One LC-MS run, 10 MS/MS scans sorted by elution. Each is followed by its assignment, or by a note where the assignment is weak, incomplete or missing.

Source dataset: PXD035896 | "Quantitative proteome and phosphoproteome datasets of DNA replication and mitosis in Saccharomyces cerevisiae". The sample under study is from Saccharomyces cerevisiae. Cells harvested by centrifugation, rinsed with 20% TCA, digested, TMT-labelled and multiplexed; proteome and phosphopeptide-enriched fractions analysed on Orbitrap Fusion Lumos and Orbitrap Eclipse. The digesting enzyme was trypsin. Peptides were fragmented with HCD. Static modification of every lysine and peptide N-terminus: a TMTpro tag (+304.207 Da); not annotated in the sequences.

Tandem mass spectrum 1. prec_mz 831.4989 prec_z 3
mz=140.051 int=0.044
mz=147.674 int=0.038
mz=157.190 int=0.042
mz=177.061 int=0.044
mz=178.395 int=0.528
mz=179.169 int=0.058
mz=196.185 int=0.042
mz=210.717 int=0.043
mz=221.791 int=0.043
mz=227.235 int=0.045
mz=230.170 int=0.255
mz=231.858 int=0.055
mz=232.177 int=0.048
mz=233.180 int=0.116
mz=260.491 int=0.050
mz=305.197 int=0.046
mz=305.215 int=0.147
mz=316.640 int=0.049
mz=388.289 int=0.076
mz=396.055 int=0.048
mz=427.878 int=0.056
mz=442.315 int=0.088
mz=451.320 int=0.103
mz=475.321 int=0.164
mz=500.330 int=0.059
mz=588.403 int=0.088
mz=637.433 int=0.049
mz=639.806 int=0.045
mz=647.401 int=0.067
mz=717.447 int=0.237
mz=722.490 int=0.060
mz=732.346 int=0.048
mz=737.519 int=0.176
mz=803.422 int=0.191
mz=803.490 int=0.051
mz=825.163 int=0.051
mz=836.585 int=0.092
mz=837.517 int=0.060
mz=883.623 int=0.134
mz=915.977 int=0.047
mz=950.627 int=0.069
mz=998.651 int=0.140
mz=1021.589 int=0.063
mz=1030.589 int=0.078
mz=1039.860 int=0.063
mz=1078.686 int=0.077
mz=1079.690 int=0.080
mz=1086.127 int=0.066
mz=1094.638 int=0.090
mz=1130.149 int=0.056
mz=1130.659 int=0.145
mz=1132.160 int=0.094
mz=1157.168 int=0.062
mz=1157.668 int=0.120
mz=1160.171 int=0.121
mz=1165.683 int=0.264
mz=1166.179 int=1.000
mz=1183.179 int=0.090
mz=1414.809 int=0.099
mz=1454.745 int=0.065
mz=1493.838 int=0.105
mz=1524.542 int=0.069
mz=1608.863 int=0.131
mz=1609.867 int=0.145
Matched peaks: 451.320 -> y1 +K, 883.623 -> y2 +K, 442.315 -> y2^2+, 998.651 -> y3 +D, 737.519 -> b1 +K, 836.585 -> b2 +V, 950.627 -> b3 +N, 1078.686 -> b4 +Q, 1493.838 -> b8, 1608.863 -> b9 +D, 825.163 -> parent-H2O^3+, 305.215 -> tag ion, 1079.690 -> b4 13C, 1609.867 -> b9 13C
Possible sequences:
#1 KVNQGWGDDKK via the M+1 peak	almost certain, 99%
Bond coverage: 7 of 10
Observed mass: 2491.475 Da (M+1 peak)

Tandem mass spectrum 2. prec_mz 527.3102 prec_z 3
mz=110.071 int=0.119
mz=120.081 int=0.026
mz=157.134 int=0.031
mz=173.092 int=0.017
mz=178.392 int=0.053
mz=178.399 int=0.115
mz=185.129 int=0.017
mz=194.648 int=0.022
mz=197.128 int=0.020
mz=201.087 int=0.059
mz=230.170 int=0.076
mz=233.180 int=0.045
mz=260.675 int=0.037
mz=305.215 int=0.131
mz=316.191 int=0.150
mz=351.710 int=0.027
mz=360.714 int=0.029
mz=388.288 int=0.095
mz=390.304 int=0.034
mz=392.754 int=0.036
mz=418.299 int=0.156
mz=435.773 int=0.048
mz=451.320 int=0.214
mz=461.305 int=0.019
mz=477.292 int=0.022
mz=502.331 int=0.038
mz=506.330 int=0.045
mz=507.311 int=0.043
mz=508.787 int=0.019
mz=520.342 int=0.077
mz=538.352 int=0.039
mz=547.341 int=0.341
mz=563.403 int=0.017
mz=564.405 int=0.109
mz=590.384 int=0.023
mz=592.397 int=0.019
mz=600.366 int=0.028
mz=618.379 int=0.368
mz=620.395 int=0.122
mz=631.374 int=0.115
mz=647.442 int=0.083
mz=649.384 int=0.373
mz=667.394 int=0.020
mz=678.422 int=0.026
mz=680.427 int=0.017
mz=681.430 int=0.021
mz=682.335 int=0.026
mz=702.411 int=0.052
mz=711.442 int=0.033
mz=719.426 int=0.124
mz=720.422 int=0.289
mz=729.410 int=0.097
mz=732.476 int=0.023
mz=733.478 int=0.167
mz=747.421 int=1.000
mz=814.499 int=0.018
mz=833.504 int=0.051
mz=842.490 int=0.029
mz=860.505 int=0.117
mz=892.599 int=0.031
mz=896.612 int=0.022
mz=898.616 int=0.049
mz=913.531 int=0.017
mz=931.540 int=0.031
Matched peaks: 451.320 -> y1 +K, 520.342 -> y2 +S[Dehydrated], 260.675 -> y2^2+, 649.384 -> y3 +E, 720.422 -> y4 +A, 360.714 -> y4^2+, 833.504 -> y5 +L, 418.299 -> b1 +L, 547.341 -> b2 +E, 618.379 -> b3 +A, 747.421 -> b4 +E, 860.505 -> b5 +L, 931.540 -> b6 +A, 502.331 -> y2-H2O, 631.374 -> y3-H2O, 316.191 -> y3-H2O^2+, 702.411 -> y4-H2O, 351.710 -> y4-H2O^2+, 508.787 -> y7-NH3^2+, 600.366 -> b3-H2O, 729.410 -> b4-H2O, 842.490 -> b5-H2O, 913.531 -> b6-H2O, 390.304 -> a1, 590.384 -> a3, 719.426 -> a4, 157.134 -> int(LA-CO), 173.092 -> int(EA-CO), 185.129 -> int(LA), 201.087 -> int(EA), 305.215 -> tag ion
Possible sequences:
#1 LEAELAES[Dehydrated]K	highly likely, 85%
#2 something else	less likely, 15%
Bond coverage: 8 of 8
Observed mass: 1578.909 Da

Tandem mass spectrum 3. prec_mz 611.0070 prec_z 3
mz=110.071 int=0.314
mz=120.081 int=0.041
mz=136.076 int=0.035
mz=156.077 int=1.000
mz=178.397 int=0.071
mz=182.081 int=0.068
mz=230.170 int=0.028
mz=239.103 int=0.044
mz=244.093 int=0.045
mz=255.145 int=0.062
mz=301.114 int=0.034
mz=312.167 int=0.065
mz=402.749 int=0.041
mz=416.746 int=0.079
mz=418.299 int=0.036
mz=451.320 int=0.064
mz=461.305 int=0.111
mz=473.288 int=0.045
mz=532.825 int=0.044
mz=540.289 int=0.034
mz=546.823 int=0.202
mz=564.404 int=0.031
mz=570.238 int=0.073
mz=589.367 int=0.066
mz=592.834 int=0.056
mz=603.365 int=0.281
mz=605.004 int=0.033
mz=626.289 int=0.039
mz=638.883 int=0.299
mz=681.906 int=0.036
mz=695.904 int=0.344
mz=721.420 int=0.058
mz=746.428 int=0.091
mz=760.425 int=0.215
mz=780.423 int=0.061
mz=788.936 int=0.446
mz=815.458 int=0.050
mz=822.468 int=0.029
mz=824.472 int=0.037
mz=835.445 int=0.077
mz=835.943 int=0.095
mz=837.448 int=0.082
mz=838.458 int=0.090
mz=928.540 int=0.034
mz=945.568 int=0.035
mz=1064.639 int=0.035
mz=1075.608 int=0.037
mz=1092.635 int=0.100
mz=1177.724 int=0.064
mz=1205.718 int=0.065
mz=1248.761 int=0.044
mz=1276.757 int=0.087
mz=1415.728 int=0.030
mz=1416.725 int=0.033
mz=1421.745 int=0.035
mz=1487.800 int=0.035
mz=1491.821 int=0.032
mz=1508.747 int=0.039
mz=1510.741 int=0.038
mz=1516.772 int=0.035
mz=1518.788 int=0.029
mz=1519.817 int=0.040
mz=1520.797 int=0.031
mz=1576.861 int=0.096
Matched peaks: 156.077 -> y1 +H, 255.145 -> y2 +V, 312.167 -> y3 +G, 626.289 -> y6 +ANE, 418.299 -> b1 +L, 416.746 -> b4^2+ +REE, 945.568 -> b5 +I, 473.288 -> b5^2+, 1092.635 -> b6 +F, 546.823 -> b6^2+, 1205.718 -> b7 +I, 603.365 -> b7^2+, 1276.757 -> b8 +A, 638.883 -> b8^2+, 695.904 -> b9^2+ +N, 760.425 -> b10^2+ +E, 1576.861 -> b11 +G, 788.936 -> b11^2+, 815.458 -> b4-NH3, 928.540 -> b5-NH3, 1075.608 -> b6-NH3, 780.423 -> b11-NH3^2+, 1064.639 -> a6, 1177.724 -> a7, 1248.761 -> a8, 605.004 -> parent-H2O^3+, 244.093 -> int(NE), 301.114 -> int(NEG), 110.071 -> imm. H, 120.081 -> imm. F
Possible sequences:
#1 LREEIFIANEGVH	almost certain, 99%
Bond coverage: 10 of 12
Observed mass: 1829.999 Da
Peptide ends: one end was not made by the enzyme

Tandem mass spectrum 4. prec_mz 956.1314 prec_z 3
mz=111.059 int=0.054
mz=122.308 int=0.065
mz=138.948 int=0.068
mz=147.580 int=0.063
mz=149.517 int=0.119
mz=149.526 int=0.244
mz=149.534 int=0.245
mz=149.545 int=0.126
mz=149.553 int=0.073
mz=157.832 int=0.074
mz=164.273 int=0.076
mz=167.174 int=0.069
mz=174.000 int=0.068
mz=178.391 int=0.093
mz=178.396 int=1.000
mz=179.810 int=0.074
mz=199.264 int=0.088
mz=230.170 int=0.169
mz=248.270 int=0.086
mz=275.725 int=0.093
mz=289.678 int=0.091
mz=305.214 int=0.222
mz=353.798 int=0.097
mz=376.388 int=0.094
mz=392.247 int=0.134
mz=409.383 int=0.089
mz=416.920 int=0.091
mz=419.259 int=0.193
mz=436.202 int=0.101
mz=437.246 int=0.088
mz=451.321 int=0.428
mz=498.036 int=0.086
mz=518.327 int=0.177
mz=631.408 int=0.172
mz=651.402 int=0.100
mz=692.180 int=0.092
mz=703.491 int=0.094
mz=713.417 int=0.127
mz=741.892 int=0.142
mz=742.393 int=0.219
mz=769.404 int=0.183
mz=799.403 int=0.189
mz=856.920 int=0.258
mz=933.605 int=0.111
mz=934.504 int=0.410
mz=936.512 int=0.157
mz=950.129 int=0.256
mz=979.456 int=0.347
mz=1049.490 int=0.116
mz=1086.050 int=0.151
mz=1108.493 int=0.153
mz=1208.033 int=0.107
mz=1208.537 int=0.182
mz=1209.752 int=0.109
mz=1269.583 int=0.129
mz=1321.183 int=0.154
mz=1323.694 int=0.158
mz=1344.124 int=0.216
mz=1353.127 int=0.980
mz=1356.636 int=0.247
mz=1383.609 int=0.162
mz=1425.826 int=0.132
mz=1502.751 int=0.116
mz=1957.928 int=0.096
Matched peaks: 451.321 -> y1 +K, 651.402 -> y3 +AE, 1383.609 -> y9, 392.247 -> b1 +S, 769.404 -> b4 +VYD, 741.892 -> b10^2+, 799.403 -> b11^2+ +D, 856.920 -> b12^2+ +D, 1208.033 -> b18^2+, 950.129 -> parent-NH3^3+, 305.214 -> tag ion, 742.393 -> b10^2+ 13C, 1208.537 -> b18^2+ 13C
Possible sequences:
#1 SVYDVLRTEDDDEDEEAEK via the M+1 peak	highly likely, 85%
#2 something else	less likely, 15%
Bond coverage: 7 of 18
Observed mass: 2865.372 Da (M+1 peak)

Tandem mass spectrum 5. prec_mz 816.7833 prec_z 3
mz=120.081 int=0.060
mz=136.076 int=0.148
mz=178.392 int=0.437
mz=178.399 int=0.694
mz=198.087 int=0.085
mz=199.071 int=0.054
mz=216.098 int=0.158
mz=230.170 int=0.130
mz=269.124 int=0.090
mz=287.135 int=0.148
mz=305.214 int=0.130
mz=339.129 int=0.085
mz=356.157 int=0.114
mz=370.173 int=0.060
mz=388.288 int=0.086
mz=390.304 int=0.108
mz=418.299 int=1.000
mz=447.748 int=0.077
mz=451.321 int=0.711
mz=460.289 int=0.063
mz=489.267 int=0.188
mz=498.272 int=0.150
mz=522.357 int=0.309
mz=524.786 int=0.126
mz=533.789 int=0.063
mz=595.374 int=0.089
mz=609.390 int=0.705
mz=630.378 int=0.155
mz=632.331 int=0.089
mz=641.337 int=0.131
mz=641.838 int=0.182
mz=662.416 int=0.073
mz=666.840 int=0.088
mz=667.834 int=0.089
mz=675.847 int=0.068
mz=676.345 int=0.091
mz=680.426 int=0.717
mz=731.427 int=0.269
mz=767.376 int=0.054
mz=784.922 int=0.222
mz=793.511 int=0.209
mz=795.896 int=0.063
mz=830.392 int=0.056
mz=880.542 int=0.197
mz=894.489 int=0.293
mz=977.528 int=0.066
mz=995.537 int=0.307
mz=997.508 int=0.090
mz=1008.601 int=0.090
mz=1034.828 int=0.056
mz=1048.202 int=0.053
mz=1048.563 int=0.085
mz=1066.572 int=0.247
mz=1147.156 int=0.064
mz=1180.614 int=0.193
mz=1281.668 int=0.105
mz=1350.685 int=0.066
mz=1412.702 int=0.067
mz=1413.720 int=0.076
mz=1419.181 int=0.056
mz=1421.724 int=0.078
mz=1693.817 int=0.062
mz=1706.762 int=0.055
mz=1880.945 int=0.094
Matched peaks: 451.321 -> y1 +K, 522.357 -> y2 +A, 609.390 -> y3 +S, 680.426 -> y4 +A, 793.511 -> y5 +I, 880.542 -> y6 +S, 1008.601 -> y7 +Q, 418.299 -> b1 +I, 630.378 -> b3 +PD, 731.427 -> b4 +T, 894.489 -> b5 +Y, 995.537 -> b6 +T, 1066.572 -> b7 +A, 1180.614 -> b8 +N, 1281.668 -> b9 +T, 662.416 -> y4-H2O, 977.528 -> b6-H2O, 1048.563 -> b7-H2O, 1350.685 -> b10-H2O, 1421.724 -> b11-H2O, 390.304 -> a1, 198.087 -> int(NT-H2O), 216.098 -> int(NT), 269.124 -> int(TAN-H2O), 287.135 -> int(TAN), 136.076 -> imm. Y, 305.214 -> tag ion
Possible sequences:
#1 IPDTYTANTSAQSIASAK via the M+1 peak	almost certain, 99%
Bond coverage: 15 of 17
Observed mass: 2447.328 Da (M+1 peak)

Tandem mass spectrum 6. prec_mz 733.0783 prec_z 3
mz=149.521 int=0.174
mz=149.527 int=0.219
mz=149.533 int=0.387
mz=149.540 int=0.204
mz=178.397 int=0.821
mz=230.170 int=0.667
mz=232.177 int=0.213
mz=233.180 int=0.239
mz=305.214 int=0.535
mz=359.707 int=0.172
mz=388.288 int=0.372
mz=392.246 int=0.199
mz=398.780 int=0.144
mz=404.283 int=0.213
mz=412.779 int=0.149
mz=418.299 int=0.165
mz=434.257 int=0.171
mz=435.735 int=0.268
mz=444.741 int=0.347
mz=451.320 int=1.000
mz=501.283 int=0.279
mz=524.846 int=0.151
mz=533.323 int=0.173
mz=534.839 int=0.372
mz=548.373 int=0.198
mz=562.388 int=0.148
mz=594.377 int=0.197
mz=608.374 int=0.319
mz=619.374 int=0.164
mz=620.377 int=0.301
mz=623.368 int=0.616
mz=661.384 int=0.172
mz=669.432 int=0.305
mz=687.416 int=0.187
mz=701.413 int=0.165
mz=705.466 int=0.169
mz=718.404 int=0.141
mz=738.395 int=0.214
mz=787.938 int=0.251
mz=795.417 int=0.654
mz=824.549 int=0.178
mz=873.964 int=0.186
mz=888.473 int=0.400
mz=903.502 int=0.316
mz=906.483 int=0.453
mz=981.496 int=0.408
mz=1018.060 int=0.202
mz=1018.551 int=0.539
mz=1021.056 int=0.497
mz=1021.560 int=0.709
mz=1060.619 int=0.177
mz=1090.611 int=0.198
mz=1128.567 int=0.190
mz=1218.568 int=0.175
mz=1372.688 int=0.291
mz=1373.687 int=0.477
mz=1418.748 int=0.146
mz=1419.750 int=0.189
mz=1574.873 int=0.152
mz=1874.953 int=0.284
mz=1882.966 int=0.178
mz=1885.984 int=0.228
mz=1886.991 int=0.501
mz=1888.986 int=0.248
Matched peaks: 451.320 -> y1 +K, 623.368 -> y3 +GD, 738.395 -> y4 +D, 795.417 -> y5 +G, 981.496 -> y6 +W, 1128.567 -> y7 +F, 1372.688 -> y9 +PF, 392.246 -> b1 +S, 824.549 -> b2 +K, 412.779 -> b2^2+, 534.839 -> b4^2+ +PF, 608.374 -> b5^2+ +F, 701.413 -> b6^2+ +W, 305.214 -> tag ion, 1373.687 -> y9 13C
Possible sequences:
#1 SKPFFWGDGDK via the M+1 peak	highly likely, 90%
Bond coverage: 8 of 10
Observed mass: 2196.213 Da (M+1 peak)

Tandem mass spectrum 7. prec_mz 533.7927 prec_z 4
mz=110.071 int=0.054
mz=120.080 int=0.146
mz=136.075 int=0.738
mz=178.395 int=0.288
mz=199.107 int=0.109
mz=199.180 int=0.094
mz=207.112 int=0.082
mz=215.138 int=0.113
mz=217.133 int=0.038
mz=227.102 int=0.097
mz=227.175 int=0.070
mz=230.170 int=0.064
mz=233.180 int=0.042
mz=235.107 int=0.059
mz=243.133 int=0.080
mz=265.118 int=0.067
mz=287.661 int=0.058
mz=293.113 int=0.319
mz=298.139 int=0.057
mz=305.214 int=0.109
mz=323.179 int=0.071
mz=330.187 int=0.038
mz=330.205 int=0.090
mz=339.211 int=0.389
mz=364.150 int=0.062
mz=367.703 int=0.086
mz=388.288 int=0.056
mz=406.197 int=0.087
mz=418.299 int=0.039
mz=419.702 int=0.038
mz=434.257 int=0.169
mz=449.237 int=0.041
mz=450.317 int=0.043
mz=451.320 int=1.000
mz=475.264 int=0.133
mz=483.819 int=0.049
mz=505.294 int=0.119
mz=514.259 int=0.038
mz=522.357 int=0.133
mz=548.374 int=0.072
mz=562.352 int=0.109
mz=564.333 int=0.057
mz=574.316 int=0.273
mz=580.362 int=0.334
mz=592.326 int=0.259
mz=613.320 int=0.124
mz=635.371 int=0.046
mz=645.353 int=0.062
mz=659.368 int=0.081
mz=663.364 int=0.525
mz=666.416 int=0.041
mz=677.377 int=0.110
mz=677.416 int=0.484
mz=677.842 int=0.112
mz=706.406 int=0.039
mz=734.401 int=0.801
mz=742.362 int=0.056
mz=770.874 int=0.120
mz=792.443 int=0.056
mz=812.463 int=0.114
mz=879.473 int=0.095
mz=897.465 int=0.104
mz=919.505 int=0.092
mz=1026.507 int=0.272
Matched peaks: 451.320 -> y1 +K, 580.362 -> y2 +E, 677.416 -> y3 +P, 339.211 -> y3^2+, 792.443 -> y4 +D, 879.473 -> y5 +S, 434.257 -> b1 +E, 505.294 -> b2 +A, 592.326 -> b3 +S, 663.364 -> b4 +A, 734.401 -> b5 +A, 897.465 -> b6 +Y, 1026.507 -> b7 +E, 562.352 -> y2-H2O, 330.205 -> y3-H2O^2+, 574.316 -> b3-H2O, 645.353 -> b4-H2O, 564.333 -> a3, 635.371 -> a4, 706.406 -> a5, 199.107 -> int(PE-CO), 199.180 -> int(IL-CO), 207.112 -> int(AY-CO), 215.138 -> int(EI-CO), 227.102 -> int(PE), 227.175 -> int(IL), 235.107 -> int(AY), 243.133 -> int(EI), 265.118 -> int(YE-CO), 293.113 -> int(YE), 364.150 -> int(AYE), 406.197 -> int(YEI), 136.075 -> imm. Y, 305.214 -> tag ion
Possible sequences:
#1 EASAAYEILSDPEK via the M+1 peak	almost certain, 99%
Bond coverage: 12 of 13
Observed mass: 2131.142 Da (M+1 peak)

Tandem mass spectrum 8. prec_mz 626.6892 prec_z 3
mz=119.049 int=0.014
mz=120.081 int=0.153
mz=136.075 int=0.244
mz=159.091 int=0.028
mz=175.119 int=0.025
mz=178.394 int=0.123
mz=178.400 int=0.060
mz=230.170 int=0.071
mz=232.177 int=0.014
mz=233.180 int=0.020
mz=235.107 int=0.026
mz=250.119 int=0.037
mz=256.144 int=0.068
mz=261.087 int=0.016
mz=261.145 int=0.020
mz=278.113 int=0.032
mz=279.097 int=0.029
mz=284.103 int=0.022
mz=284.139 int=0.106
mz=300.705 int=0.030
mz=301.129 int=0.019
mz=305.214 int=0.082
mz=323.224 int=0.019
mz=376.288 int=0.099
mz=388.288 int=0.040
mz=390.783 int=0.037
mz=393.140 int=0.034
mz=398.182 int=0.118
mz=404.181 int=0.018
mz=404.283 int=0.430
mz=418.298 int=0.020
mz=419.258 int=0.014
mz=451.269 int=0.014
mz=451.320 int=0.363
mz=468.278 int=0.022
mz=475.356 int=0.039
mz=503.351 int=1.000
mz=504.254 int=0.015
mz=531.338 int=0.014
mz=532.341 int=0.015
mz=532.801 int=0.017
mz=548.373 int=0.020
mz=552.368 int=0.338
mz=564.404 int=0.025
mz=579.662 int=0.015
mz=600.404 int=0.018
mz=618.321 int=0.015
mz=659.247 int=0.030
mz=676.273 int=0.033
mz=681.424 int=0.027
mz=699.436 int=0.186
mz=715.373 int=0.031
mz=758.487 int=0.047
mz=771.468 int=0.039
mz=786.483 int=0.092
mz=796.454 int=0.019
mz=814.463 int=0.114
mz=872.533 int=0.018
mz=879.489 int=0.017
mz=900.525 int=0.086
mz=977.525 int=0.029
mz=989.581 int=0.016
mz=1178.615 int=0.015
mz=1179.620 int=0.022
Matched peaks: 451.320 -> y1 +K, 552.368 -> y2 +T, 699.436 -> y3 +F, 814.463 -> y4 +D, 977.525 -> y5 +Y, 404.283 -> b1 +V, 503.351 -> b2 +V, 600.404 -> b3 +P, 786.483 -> b4 +W, 900.525 -> b5 +N, 1178.615 -> b7 +YD, 681.424 -> y3-H2O, 796.454 -> y4-H2O, 376.288 -> a1, 475.356 -> a2, 758.487 -> a4, 872.533 -> a5, 250.119 -> int(NY-CO), 256.144 -> int(PW-CO), 278.113 -> int(NY), 279.097 -> int(YD), 284.139 -> int(PW), 301.129 -> int(WN), 393.140 -> int(NYD), 398.182 -> int(PWN), 676.273 -> int(PWNYD), 120.081 -> imm. F, 136.075 -> imm. Y, 159.091 -> imm. W, 305.214 -> tag ion, 1179.620 -> b7 13C
Possible sequences:
#1 VVPWNYDFTK via the M+1 peak	almost certain, 99%
Bond coverage: 9 of 9
Observed mass: 1877.046 Da (M+1 peak)

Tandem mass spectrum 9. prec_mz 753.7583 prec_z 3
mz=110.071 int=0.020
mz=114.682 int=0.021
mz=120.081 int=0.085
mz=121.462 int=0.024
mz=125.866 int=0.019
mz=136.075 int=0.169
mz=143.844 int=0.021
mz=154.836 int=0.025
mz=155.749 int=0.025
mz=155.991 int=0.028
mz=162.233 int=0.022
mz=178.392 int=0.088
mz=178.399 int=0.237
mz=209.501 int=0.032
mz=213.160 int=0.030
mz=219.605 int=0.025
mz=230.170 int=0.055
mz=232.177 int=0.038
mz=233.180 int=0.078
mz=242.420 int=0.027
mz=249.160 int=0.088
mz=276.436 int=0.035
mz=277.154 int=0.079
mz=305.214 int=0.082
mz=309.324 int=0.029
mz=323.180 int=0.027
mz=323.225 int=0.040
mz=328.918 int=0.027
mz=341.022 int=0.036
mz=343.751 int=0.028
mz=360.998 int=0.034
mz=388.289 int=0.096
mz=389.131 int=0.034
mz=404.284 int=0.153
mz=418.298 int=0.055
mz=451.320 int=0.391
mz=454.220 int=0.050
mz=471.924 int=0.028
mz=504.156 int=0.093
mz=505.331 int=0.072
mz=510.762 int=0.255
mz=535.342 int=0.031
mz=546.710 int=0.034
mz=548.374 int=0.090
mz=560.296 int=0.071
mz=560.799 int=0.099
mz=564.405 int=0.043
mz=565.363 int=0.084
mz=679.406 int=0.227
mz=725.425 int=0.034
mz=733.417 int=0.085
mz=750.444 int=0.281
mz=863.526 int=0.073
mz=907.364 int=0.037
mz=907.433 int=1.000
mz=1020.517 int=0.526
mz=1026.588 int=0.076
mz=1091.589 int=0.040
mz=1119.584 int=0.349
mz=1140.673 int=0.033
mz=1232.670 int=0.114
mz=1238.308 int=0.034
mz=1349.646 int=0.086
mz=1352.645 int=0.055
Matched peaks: 451.320 -> y1 +K, 565.363 -> y2 +N, 679.406 -> y3 +N, 750.444 -> y4 +A, 863.526 -> y5 +I, 1026.588 -> y6 +Y, 404.284 -> b1 +V, 505.331 -> b2 +T, 907.433 -> b6, 1020.517 -> b7 +I, 1119.584 -> b8 +V, 1232.670 -> b9 +L, 733.417 -> y4-NH3, 725.425 -> y10-NH3^2+, 1091.589 -> a8, 213.160 -> int(IV), 249.160 -> int(LY-CO), 277.154 -> int(LY), 389.131 -> int(TGDD), 136.075 -> imm. Y, 305.214 -> tag ion
Possible sequences:
#1 VTGDDDIVLYIANNK via the M+1 peak	almost certain, 99%
Bond coverage: 11 of 14
Observed mass: 2258.253 Da (M+1 peak)

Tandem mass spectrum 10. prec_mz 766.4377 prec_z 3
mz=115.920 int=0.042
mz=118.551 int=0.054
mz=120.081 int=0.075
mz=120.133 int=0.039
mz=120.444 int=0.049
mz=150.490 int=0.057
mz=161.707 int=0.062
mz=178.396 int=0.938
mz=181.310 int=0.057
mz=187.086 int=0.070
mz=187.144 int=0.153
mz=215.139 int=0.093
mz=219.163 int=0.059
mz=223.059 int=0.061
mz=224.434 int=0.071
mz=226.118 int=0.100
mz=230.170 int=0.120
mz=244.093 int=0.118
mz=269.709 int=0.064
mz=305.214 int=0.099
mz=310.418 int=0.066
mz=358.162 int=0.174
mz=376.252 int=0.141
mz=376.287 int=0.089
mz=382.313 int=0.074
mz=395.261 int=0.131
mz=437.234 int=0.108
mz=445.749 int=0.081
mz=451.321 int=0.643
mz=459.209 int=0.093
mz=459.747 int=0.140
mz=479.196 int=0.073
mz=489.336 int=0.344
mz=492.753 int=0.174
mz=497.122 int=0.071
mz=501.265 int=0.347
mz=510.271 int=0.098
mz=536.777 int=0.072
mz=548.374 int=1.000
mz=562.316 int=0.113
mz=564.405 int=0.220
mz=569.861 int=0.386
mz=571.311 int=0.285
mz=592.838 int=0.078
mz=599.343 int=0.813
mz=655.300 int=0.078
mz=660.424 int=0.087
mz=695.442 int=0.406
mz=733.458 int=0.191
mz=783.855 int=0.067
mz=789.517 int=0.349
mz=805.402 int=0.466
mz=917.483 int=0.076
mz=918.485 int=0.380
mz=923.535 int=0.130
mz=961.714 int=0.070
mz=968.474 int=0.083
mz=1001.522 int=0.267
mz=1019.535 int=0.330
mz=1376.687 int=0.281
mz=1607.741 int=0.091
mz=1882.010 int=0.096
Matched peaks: 451.321 -> y1 +K, 548.374 -> y2 +P, 695.442 -> y3 +F, 562.316 -> b2 +EQ, 805.402 -> b4 +EN, 918.485 -> b5 +I, 1019.535 -> b6 +T, 1376.687 -> b9 +IQ[Deamidated]D, 1001.522 -> b6-H2O, 358.162 -> int(IQ[Deamidated]D), 459.209 -> int(TIQ[Deamidated]D), 120.081 -> imm. F, 305.214 -> tag ion
Possible sequences:
#1 EQENITIQ[Deamidated]DLLFPK	more likely than not, 70%
#2 EQENITIQDLLFPK via the M+1 peak	less likely, 20%
Observed mass: 2296.291 Da